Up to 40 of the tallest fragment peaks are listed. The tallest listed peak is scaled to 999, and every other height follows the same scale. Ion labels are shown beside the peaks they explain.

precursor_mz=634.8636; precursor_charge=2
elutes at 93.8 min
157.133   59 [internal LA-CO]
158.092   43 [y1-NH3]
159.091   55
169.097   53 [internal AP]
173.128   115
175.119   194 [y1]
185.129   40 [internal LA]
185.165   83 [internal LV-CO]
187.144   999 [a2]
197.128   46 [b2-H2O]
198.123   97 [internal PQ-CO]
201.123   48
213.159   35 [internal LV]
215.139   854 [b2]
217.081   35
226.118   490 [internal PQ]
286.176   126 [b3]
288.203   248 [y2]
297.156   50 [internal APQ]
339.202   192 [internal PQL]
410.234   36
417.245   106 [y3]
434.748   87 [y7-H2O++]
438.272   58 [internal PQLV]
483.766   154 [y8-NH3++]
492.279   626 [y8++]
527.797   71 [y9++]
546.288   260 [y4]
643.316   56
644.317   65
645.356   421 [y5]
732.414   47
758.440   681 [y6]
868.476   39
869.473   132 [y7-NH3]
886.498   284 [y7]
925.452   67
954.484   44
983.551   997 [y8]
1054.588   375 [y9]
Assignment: TLAPQLVEELR
ID confidence: near certain
Formula: C56H97N15O18 | Theoretical neutral mass: 1267.7136 Da | Mass error: -0.8 ppm | Matched intensity: 93% | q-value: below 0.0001 | Source protein: Methylmalonyl-CoA mutase (SPO1105, Q5LUE9) | Position in protein: 644-654 | Taxon: Ruegeria pomeroyi

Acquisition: The study covers Alteromonas macleodii and Ruegeria pomeroyi DSS-3. Sample details: strain: DSS-3; material: cells; medium: glucose + acetate. Proteins were cut into peptides with trypsin. What were the spectra measured on? Orbitrap Fusion.